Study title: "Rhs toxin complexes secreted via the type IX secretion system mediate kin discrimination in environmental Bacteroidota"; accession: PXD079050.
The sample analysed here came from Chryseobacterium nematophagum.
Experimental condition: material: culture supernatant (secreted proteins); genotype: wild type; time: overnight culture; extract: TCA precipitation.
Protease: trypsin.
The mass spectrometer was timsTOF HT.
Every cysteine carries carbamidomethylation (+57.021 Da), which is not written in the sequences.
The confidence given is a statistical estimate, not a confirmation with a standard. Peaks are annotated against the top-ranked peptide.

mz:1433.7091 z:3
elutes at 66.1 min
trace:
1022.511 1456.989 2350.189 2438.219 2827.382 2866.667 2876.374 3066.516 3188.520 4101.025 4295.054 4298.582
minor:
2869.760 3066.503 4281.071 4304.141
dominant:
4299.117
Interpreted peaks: no assignments
Rank 1: unknown